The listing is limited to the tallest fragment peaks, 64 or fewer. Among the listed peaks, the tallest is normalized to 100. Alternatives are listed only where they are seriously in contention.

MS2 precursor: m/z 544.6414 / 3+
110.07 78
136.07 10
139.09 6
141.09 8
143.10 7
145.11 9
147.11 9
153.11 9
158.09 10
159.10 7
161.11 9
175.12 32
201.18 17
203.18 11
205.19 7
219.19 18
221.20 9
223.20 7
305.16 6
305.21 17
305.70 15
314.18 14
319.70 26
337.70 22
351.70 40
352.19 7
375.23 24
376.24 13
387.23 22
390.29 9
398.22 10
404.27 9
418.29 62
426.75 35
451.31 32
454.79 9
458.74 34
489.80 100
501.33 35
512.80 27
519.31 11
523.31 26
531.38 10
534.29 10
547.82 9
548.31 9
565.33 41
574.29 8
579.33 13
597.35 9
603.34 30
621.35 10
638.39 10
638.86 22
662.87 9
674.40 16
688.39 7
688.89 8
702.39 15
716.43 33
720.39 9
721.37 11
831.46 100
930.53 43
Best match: [iTRAQ8plex]-LM[Oxidation]HVDLIDVTR
P(correct): 99%
Modified residues: an iTRAQ 8-plex tag on the N-terminus and oxidation on M2
Theoretical neutral mass: 1630.9019 Da
Precursor mass error: +0.3 ppm
Explained intensity: 51%
Backbone bonds with an ion: 8 of 10
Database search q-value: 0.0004
Protein: PDZ domain-containing protein (PHATRDRAFT_42501, B7FRI1)
Location: 709-719
Organism: Phaeodactylum tricornutum
Fragment annotation:
| m/z | ion |
|---|---|
| 110.07 | Imm-H |
| 158.09 | y1-NH3 |
| 175.12 | y1 |
| 305.21 | cleaved tag |
| 351.70 | b3++ |
| 375.23 | y3 |
| 418.29 | b1 |
| 458.74 | b5++ |
| 501.33 | b2-CH4SO |
| 523.31 | prec-CH4SO+++ |
| 534.29 | y9++ |
| 565.33 | b2 |
| 603.34 | y5 |
| 638.39 | b3-CH4SO |
| 674.40 | a3 |
| 702.39 | b3 |
| 716.43 | y6 |
| 720.39 | b10-H2O++ |
| 831.46 | y7 |
| 930.53 | y8 |

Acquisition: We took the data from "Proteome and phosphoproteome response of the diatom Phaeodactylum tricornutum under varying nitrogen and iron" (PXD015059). Source species: Phaeodactylum tricornutum. Experimental condition: material: cells. Cleaved with trypsin. What were the spectra measured on? LTQ Orbitrap Velos.